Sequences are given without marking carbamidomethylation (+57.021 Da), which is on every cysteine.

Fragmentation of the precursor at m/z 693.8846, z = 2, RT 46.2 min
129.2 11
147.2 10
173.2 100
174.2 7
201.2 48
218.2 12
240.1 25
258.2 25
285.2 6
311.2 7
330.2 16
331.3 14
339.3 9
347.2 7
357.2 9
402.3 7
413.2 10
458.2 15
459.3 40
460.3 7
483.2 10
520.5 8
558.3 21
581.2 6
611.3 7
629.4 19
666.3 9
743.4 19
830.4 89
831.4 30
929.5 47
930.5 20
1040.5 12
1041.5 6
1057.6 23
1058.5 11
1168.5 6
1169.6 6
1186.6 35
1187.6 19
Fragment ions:
* 147.2 = y1
* 218.2 = y2
* 402.3 = y4
* 459.3 = y5
* 558.3 = y6
* 629.4 = y7
* 743.4 = y8
* 830.4 = y9
* 929.5 = y10
* 1057.6 = y11
* 1186.6 = y12
* 201.2 = b2
* 330.2 = b3
* 458.2 = b4
* 129.2 = y1-H2O
* 611.3 = y7-H2O
* 1040.5 = y11-NH3
* 520.5 = y11-H2O^2
* 1168.5 = y12-H2O
* 173.2 = a2
* 460.3 = y5+i
* 831.4 = y9+i
* 930.5 = y10+i
* 1041.5 = y11-NH3+i
* 1058.5 = y11+i
* 1187.6 = y12+i
Proposed peptides:
- TVEQVSNAVGALAK	99%
Modified residues: none
Explained intensity: 81%
Backbone bonds with an ion: 11 of 13
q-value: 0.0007
Source protein: Myosin-2 (MYH2, Q9UKX2)
Species: Homo sapiens
Neutral mass: 1385.755 Da

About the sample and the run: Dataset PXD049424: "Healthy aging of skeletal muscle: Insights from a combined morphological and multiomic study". The analysed material came from Homo sapiens. Recorded for this sample: material: skeletal muscle biopsy; clinical group: healthy (no neuromuscular disorder); extract: whole tissue protein lysate, tryptic digest. Digestion was done with trypsin. Recorded with HCD fragmentation (instrument: Orbitrap Fusion Lumos). Expect fragment mass errors of up to 0.5 m/z.